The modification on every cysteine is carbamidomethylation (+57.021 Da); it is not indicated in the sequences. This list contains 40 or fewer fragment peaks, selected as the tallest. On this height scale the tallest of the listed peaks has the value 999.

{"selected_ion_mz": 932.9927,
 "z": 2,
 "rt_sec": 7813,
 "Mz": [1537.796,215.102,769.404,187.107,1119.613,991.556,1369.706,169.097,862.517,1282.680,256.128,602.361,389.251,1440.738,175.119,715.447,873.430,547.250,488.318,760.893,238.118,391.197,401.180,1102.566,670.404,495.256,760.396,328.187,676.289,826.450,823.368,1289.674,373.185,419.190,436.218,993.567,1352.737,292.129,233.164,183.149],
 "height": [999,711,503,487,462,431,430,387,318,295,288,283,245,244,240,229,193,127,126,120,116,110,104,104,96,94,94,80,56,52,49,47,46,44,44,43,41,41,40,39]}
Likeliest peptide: DVIPASYQEFLNVTLR (firm, 99%)
Molecular formula: C85H133N21O26
Theoretical neutral mass: 1863.9731 Da
Precursor mass error: -1.2 ppm
Intensity explained: 87%
Bond coverage: 13 of 15
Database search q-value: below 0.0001
Protein: FAD binding domain protein (SPOA0093, Q5LLD5)
Protein's organism: Ruegeria pomeroyi
Neutral mass: 1863.971 Da
Peaks accounted for:
169.097 internal PA
175.119 y1
187.107 a2
215.102 b2
238.118 internal PAS-H2O
256.128 internal PAS
292.129 internal YQ
328.187 b3
389.251 y3
419.190 internal PASY
488.318 y4
547.250 internal PASYQ
602.361 y5
676.289 internal PASYQE
715.447 y6
760.396 y13-H2O++
760.893 y13-NH3++
769.404 y13++
862.517 y7
991.556 y8
1119.613 y9
1282.680 y10
1369.706 y11
1440.738 y12
1537.796 y13

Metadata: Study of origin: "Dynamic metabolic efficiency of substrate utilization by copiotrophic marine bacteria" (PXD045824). Species in the dataset: Alteromonas macleodii and Ruegeria pomeroyi DSS-3. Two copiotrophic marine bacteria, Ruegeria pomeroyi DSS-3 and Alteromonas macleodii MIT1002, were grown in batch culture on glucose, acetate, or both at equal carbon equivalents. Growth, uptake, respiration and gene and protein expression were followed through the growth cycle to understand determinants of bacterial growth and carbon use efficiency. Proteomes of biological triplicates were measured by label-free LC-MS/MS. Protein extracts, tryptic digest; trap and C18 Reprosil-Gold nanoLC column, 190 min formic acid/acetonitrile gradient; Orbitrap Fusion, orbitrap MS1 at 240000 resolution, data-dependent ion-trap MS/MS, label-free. Recorded for this sample: strain: DSS-3; material: cells; medium: acetate. The digest was prepared with trypsin. Mass spectrometer used: Orbitrap Fusion.